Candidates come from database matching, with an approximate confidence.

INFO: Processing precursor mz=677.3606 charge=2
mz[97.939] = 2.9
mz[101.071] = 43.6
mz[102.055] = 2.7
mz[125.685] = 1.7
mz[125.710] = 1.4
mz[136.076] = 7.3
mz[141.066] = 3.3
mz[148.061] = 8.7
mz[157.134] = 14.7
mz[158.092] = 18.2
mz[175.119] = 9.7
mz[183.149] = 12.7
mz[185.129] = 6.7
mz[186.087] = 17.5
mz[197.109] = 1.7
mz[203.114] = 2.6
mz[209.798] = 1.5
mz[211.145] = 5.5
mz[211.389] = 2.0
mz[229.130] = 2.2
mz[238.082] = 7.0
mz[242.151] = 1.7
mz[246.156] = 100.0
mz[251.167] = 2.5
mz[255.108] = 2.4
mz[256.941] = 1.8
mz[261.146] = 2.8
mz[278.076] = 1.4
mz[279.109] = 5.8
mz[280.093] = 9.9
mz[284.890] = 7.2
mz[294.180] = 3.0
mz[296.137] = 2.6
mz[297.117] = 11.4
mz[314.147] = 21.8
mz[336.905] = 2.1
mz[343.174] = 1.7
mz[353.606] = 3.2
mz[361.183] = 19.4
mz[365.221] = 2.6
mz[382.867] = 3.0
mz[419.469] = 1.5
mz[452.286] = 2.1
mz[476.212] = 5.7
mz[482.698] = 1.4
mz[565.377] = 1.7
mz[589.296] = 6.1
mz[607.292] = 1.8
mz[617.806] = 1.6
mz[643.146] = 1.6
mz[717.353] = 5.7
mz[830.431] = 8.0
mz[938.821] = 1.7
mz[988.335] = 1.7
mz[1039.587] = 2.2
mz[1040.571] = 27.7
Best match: NAQPILQIDN(+0.98)AR [0.99]
Modified residues: deamidation on N10; Calculated monoisotopic mass: 1352.7048 Da; Cleavages seen: 9 of 11; Residues the ladder does not order: N1-A2, P4-I5
Annotated peaks:
m/z 101.07: immonium Q
m/z 158.09: a2
m/z 175.12: y1
m/z 183.15: int. PI-CO
m/z 186.09: b2
m/z 211.15: int. PI
m/z 229.13: y2-NH3
m/z 242.15: int. LQ
m/z 246.16: y2
m/z 296.14: b3-H2O
m/z 297.12: b3-NH3
m/z 314.15: b3
m/z 343.17: y3-H2O
m/z 361.18: y3
m/z 452.29: int. QPIL
m/z 476.21: y4
m/z 565.38: int. PILQI
m/z 589.30: y5
m/z 717.35: y6
m/z 830.43: y7
m/z 1040.57: y9

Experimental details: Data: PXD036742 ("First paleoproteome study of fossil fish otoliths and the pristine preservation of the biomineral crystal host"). The analysed material came from Phycis phycis. The study tests whether proteins survive in Miocene fossil fish otoliths by comparing the proteome of fossil Phycis tenuis otoliths with modern Phycis phycis otoliths. Soluble and insoluble organic matrix fractions were digested sequentially with trypsin and Glu-C and analysed separately. The runs in this set come from the pooled fossil otolith sample. Otoliths powdered, bleach/H2O2 oxidized, decalcified in acetic acid; soluble (3 kDa filtered) and insoluble (pellet) matrix; MED-FASP sequential trypsin then Glu-C digestion; nanoLC-MS/MS on Q Exactive Plus, positive DDA. Sample details: material: sagittal otolith (pooled fossil specimens); time: Miocene, ca. 14.8-14.6 million years; setting: fossil, preserved in clay deposit.